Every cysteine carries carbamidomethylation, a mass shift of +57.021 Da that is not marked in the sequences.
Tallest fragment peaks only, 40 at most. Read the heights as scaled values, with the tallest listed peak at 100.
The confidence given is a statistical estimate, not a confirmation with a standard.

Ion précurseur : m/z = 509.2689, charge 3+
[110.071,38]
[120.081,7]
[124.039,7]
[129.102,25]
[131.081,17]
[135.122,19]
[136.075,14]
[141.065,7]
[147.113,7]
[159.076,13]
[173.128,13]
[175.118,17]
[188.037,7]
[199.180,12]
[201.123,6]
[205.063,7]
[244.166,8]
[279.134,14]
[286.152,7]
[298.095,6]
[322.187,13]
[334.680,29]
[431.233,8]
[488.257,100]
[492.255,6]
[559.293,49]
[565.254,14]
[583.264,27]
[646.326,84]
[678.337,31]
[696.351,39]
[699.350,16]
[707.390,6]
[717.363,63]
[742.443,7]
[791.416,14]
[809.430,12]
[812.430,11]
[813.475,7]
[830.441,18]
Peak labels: 175.118: y1; 431.233: y3; 488.257: y4; 559.293: y5; 646.326: y6; 717.363: y7; 830.441: y8; 322.187: b3; 583.264: b5; 696.351: b6; 809.430: b7; 286.152: y2-NH3; 699.350: y7-H2O; 812.430: y8-H2O; 565.254: b5-H2O; 678.337: b6-H2O; 791.416: b7-H2O; 131.081: int AS-CO; 141.065: int AS-H2O; 159.076: int AS; 298.095: int HC; 110.071: imm H
Match: ALHCTILASAGQQR
Probability: 99%
Mods: only the fixed ones; Chemical formula: C63H108N22O20S; Calculated monoisotopic mass: 1524.7831 Da; Error: +1.2 ppm; Bonds covered: 9 of 13; Protein: COP9 signalosome complex subunit 4 (COPS4, Q9BT78); Position in protein: 229-242; Species: Homo sapiens; Neutral mass: 1524.785 Da; Order not shown by the fragments: A1-H3, C4-T5

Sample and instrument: Sampled organism(s): Homo sapiens. Conditions of this sample: strain: HCA2-hTert; material: primary fibroblasts; genotype: ATG7 knockout; treatment: heavy SILAC labeling (13C6 Arg, 13C6 Lys); time: 2 days of labeling; medium: SILAC MEM with 15% dialyzed FBS; setting: confluent quiescent culture. Fragmentation | HCD.